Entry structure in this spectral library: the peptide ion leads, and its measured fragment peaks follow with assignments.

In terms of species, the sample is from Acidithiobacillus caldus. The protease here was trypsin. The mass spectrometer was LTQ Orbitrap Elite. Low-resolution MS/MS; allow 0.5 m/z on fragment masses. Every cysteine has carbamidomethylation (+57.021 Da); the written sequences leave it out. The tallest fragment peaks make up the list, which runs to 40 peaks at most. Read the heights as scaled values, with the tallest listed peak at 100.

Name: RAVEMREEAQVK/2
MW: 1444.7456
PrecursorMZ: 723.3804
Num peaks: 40
327.10 1
428.17 4
429.14 1
445.21 4 y4
456.21 13 b4
457.17 2 b4 isotope
501.18 4 b8 2+
501.69 1
536.63 2
574.23 3 y5
586.78 2
592.20 3
600.75 12 b10 2+ or y10-H2O 2+
601.23 8
609.76 5
610.23 5 y10 2+
636.29 7 y11-H2O 2+
650.26 9
650.79 12 b11 2+
659.29 100
659.76 64
680.31 13
706.27 26
714.32 26 p-H2O 2+
714.83 35
715.32 12
743.39 5 b6
855.42 1 b7-NH3
862.32 3
872.45 1 b7
984.30 2 b8-NH3
990.48 13 y8
991.48 5 y8 isotope
1001.48 1 b8
1055.41 1 b9-NH3
1056.47 1
1184.49 2
1282.74 1
1289.59 2 y11
1290.64 1 y11 isotope
Reliability: 99%

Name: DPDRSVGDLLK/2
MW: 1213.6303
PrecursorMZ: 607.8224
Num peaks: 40
271.11 1
283.09 2
324.06 2
358.04 5
367.17 1
373.26 4 y3
396.24 1
397.20 2
439.20 2
440.23 5
444.29 3 y8 2+
449.06 3
455.13 2
477.09 21
495.11 100
505.21 4
509.27 7
516.30 3
550.29 75 y10 2+
550.77 40
564.25 4
580.38 4
590.30 5
591.18 5
598.81 7 p-H2O 2+
599.31 9
644.37 2
645.45 2
647.37 2
717.36 4
727.28 3 b7
728.41 1 b7 isotope
816.47 2
817.42 4
818.45 3
842.37 6 b8
843.36 2 b8 isotope
1017.49 2
1068.55 4 b10
1069.50 2 b10 isotope
Reliability: 99%

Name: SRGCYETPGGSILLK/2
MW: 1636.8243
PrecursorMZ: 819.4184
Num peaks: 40
373.30 15 y3
416.22 19
567.74 30
568.19 16
624.27 49 b5
624.74 18
633.30 19 b12 2+
679.83 24
680.84 16
681.34 21
689.84 45 b13 2+
690.38 24
705.18 35
707.18 25
746.38 17 b14 2+
753.32 46 b6
784.47 94 y8
801.39 43
801.92 50
802.36 43
809.84 72
810.41 100 p-H2O 2+
810.91 62
854.36 69 b7
855.34 25 b7 isotope
885.54 36 y9
886.53 17 y9 isotope
1095.61 17
1134.44 15 b11-H2O
1152.48 22 b11
1237.54 23 a12
1265.55 59 b12
1266.56 32 b12 isotope
1378.62 66 b13
1379.61 49 b13 isotope
1462.75 28
1463.72 19
1464.75 22
1491.69 41 b14
1492.70 26 b14 isotope
Reliability: 99%